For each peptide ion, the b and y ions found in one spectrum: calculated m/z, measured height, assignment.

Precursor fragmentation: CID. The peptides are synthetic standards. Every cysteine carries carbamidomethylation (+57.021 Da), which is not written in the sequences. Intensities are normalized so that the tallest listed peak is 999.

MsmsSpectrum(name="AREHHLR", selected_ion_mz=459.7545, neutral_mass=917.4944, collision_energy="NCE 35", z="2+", peaks=[(744.39,999,"b6"),(175.12,602,"y1"),(562.32,577,"y4"),(691.36,554,"y5"),(631.31,414,"b5"),(316.16,413,"b5 2+"),(372.70,313,"b6 2+"),(425.26,291,"y3"),(357.19,290,"b3"),(494.25,285,"b4"),(228.15,201,"b2"),(288.20,185,"y2"),(424.24,137,"y6 2+"),(346.19,112,"y5 2+"),(281.66,37,"y4 2+"),(847.46,1,"y6")])

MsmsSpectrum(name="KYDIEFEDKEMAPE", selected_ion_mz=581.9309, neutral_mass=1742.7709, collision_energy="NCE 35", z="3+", peaks=[(750.34,999,"b12 2+"),(245.11,201,"y2"),(798.87,142,"b13 2+"),(808.35,136,"y13 2+"),(714.82,124,"b11 2+"),(649.30,31,"b10 2+"),(649.32,31,"b5"),(316.15,31,"y3"),(796.39,16,"b6"),(819.36,14,"y7"),(704.33,14,"y6"),(520.28,14,"b4"),(463.22,13,"b7 2+"),(576.23,12,"y5"),(548.24,11,"y9 2+"),(925.43,10,"b7"),(407.19,5,"b3"),(1040.46,5,"b8"),(612.76,4,"y10 2+"),(474.70,4,"y8 2+"),(669.30,4,"y11 2+"),(948.40,3,"y8"),(398.70,3,"b6 2+"),(447.19,3,"y4"),(410.18,2,"y7 2+"),(325.16,2,"b5 2+"),(292.17,2,"b2"),(1095.47,1,"y9"),(584.78,1,"b9 2+"),(1224.51,1,"y10"),(204.10,1,"b3 2+"),(1168.55,1,"b9"),(1297.59,1,"b10")])

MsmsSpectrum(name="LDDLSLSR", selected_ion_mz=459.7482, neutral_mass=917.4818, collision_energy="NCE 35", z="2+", peaks=[(690.38,999,"y6"),(344.15,475,"b3"),(229.12,374,"b2"),(375.24,292,"y3"),(575.35,244,"y5"),(805.41,191,"y7"),(262.15,189,"y2"),(544.26,90,"b5"),(175.12,63,"y1"),(657.35,57,"b6"),(744.38,18,"b7"),(462.27,15,"y4"),(288.18,10,"y5 2+"),(345.69,10,"y6 2+"),(403.21,5,"y7 2+"),(457.23,1,"b4")])

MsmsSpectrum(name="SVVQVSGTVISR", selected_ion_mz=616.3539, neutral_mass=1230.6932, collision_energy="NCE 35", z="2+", peaks=[(719.40,999,"y7"),(523.30,648,"y10 2+"),(600.34,624,"b6"),(632.37,545,"y6"),(513.30,443,"b5"),(818.47,334,"y8"),(473.77,248,"y9 2+"),(946.53,237,"y9"),(375.24,220,"y3"),(414.23,187,"b4"),(262.15,173,"y2"),(575.35,149,"y5"),(970.56,143,"b10"),(474.30,130,"y4"),(286.18,128,"b3"),(857.47,113,"b9"),(187.11,89,"b2"),(1045.60,78,"y10"),(1057.59,72,"b11"),(758.40,63,"b8"),(657.36,28,"b7"),(175.12,14,"y1")])

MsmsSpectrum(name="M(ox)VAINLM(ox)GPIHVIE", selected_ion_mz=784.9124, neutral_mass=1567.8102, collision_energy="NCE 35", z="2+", peaks=[(654.84,999,"b12 2+"),(711.39,669,"b13 2+"),(711.39,669,"y13 2+"),(1138.59,563,"y10"),(764.43,485,"y7"),(911.47,310,"y8"),(318.15,276,"b3"),(661.86,267,"y12 2+"),(1322.71,261,"y12"),(1251.68,230,"y11"),(1024.55,226,"y9"),(707.41,169,"y6"),(431.23,135,"b4"),(658.36,134,"b6"),(605.31,130,"b11 2+"),(497.27,124,"y4"),(1072.55,120,"b10"),(805.39,111,"b7"),(862.42,96,"b8"),(247.11,94,"b2"),(545.28,92,"b5"),(1308.68,74,"b12"),(626.34,55,"y11 2+"),(1209.61,49,"b11"),(569.80,36,"y10 2+"),(261.14,34,"y2"),(610.36,27,"y5"),(360.21,24,"y3"),(959.47,12,"b9"),(456.24,9,"y8 2+"),(1421.76,9,"b13"),(1421.78,9,"y13"),(512.78,7,"y9 2+")])

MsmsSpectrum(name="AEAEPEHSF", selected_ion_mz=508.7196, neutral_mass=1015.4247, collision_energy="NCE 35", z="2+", peaks=[(616.27,999,"y5"),(816.35,684,"y7"),(401.17,447,"b4"),(201.09,415,"b2"),(745.32,170,"y6"),(272.12,148,"b3"),(373.16,78,"y6 2+"),(408.68,62,"y7 2+"),(308.64,38,"y5 2+"),(390.18,34,"y3"),(473.20,28,"y8 2+"),(764.32,22,"b7"),(851.35,20,"b8"),(426.18,18,"b8 2+"),(253.12,16,"y2"),(627.26,14,"b6"),(166.09,10,"y1"),(498.22,8,"b5"),(519.22,7,"y4"),(945.39,3,"y8"),(260.11,1,"y4 2+")])

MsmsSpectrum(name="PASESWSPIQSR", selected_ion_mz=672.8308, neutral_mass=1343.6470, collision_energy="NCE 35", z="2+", peaks=[(687.38,999,"y6"),(600.35,833,"y5"),(873.46,580,"y7"),(960.49,532,"y8"),(1176.56,388,"y10"),(658.28,162,"b6"),(385.17,143,"b4"),(472.20,135,"b5"),(1089.53,121,"y9"),(745.32,112,"b7"),(390.21,79,"y3"),(256.13,77,"b3"),(262.15,74,"y2"),(1247.60,59,"y11"),(1083.51,54,"b10"),(955.45,50,"b9"),(503.29,30,"y4"),(1170.54,21,"b11"),(588.79,17,"y10 2+"),(437.23,17,"y7 2+"),(624.30,14,"y11 2+"),(842.37,14,"b8"),(480.75,5,"y8 2+"),(545.27,3,"y9 2+"),(344.19,1,"y6 2+")])

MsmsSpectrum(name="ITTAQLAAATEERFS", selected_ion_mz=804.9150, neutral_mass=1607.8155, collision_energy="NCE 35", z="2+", peaks=[(768.35,999,"y6"),(752.39,996,"b14 2+"),(981.46,977,"y9"),(910.43,947,"y8"),(839.39,853,"y7"),(699.40,736,"b7"),(678.86,591,"b13 2+"),(667.30,537,"y5"),(1094.55,436,"y10"),(770.44,375,"b8"),(841.48,358,"b9"),(538.26,345,"y4"),(628.37,328,"b6"),(748.37,309,"y14 2+"),(1356.71,214,"b13"),(409.22,214,"y3"),(1222.61,192,"y11"),(515.28,151,"b5"),(1200.61,134,"b12"),(942.53,124,"b10"),(697.85,119,"y13 2+"),(1071.57,74,"b11"),(1293.64,66,"y12"),(1394.69,61,"y13"),(387.22,50,"b4"),(253.12,49,"y2"),(316.19,41,"b3"),(647.33,18,"y12 2+"),(420.20,10,"y7 2+"),(491.24,9,"y9 2+")])